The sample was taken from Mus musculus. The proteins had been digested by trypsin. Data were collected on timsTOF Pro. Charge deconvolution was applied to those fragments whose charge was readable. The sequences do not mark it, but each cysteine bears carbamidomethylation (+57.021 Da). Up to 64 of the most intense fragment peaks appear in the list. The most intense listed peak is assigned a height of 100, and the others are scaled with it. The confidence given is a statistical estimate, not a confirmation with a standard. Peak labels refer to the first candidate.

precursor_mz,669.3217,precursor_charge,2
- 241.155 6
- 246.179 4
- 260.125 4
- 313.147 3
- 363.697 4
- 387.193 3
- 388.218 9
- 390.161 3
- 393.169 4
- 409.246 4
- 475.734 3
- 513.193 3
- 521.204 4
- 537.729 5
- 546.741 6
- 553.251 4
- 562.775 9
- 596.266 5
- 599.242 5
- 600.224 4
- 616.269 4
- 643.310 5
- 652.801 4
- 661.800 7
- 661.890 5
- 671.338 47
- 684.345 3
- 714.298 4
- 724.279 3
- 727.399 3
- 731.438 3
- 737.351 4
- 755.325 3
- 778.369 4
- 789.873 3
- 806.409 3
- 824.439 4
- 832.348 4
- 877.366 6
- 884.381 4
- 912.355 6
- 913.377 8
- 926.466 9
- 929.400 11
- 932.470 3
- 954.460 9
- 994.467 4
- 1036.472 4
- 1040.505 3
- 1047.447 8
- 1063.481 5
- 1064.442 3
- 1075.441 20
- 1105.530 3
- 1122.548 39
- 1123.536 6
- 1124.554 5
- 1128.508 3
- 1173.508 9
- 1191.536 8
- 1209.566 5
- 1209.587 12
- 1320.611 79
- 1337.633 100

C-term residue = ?
Lysine (K)

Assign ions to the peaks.
246.179 is y2 | 409.246 is y3 | 1122.548 is y9 | 1209.566 is y10 | 313.147 is b3 | 929.400 is b8 | 546.741 is b9++ | 1191.536 is b10 | 596.266 is b10++ | 806.409 is y6-NH3 | 1105.530 is y9-NH3 | 553.251 is y9-NH3++ | 912.355 is b8-NH3 | 1075.441 is b9-NH3 | 537.729 is b9-H2O++ | 1173.508 is b10-H2O | 1337.633 is prec

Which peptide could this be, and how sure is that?
QSPSDREEYVK
Certainty: very high, 99%